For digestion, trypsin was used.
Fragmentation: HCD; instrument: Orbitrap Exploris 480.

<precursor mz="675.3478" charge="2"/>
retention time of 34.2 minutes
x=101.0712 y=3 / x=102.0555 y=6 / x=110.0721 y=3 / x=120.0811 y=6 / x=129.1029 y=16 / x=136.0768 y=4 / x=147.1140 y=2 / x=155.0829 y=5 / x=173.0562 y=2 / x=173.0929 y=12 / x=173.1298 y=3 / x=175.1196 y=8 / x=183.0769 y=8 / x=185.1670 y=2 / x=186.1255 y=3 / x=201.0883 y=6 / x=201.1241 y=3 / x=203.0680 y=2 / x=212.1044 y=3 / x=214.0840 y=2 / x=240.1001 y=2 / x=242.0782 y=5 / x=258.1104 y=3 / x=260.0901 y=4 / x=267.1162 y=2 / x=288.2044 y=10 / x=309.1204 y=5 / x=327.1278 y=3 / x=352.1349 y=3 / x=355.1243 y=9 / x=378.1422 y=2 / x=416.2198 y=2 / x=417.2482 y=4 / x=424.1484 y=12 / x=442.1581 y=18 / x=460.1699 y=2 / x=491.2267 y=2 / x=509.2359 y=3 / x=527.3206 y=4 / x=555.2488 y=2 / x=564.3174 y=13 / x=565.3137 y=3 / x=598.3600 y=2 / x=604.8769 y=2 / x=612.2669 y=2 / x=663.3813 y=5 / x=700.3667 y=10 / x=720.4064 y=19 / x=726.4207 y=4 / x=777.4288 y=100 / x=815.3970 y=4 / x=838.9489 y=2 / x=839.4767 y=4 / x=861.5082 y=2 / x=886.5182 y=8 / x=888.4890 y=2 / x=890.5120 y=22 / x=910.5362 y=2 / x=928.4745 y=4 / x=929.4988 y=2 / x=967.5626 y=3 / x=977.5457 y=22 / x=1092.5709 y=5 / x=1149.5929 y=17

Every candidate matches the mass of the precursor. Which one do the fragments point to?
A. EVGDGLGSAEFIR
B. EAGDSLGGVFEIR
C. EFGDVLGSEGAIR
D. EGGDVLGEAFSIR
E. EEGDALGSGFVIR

Candidate B, EAGDSLGGVFEIR.

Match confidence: strong, 90%
Identified fragments:
mz,ion
777.4288,y7
977.5457,y9
890.5120,y8
720.4064,y6
442.1581,b5-H2O
1149.5929,y11
564.3174,y4
173.0929,a2
288.2044,y2
355.1243,b4-H2O
183.0769,b2-H2O
175.1196,y1
201.0883,b2
102.0555,a1
120.0811,immonium F
663.3813,y5
242.0782,GDS-H2O internal
1092.5709,y10
260.0901,GDS internal
417.2482,y3
201.1241,SL internal
258.1104,b3
173.1298,SL-CO internal
203.0680,DS internal
460.1699,b5
240.1001,b3-H2O
612.2669,b7-H2O
173.0562,GD internal
555.2488,b6-H2O